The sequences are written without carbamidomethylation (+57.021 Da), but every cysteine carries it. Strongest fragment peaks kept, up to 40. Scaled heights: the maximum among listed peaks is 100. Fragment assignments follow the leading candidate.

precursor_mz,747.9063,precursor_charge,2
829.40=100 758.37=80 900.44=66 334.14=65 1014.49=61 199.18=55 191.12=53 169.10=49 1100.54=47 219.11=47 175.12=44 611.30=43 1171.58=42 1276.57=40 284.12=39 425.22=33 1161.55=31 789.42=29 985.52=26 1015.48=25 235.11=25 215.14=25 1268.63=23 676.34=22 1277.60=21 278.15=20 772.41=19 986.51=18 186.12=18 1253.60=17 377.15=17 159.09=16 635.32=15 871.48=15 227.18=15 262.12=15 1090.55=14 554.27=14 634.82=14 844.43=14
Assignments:
278.15 → y2 +MK
425.22 → y3 +F
772.41 → y6 +TFV
871.48 → y7 +V
985.52 → y9 +GG
1100.54 → y10 +D
1171.58 → y11 +A
1268.63 → y12 +P
634.82 → y12++
227.18 → b2 +LL
199.18 → a2
284.12 → PAD internal
635.32 → y12++ 13C
Assignment: LLPADGGVTFVFMK [0.99]
Modifications: none; Elemental formula: C71H111N15O18S; Error: +1.9 ppm; Intensity explained: 27%; Cleavages seen: 8 of 13; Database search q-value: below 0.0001; Observed mass: 1493.798 Da; Order not shown by the fragments: T9-V11, M13-K14
Probable second peptide in the scan: FADFNAAFGFMTR/2 at m/z 747.85, with y1 175.12, b2 219.11, b3 334.14, y5 611.30, y6 758.37, y7 829.40, y8 900.44, y9 1014.49, y10 1161.55

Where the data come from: The sample originates from Cupriavidus metallidurans CH34. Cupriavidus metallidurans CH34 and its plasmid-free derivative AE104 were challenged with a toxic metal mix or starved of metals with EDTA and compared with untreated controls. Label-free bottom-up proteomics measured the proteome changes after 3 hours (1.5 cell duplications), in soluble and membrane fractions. Sample details: medium: Tris-buffered mineral salt medium with sodium gluconate. The protein sample was treated with trypsin for digestion. Fragment spectra were generated by HCD and measured on Orbitrap Exploris 480.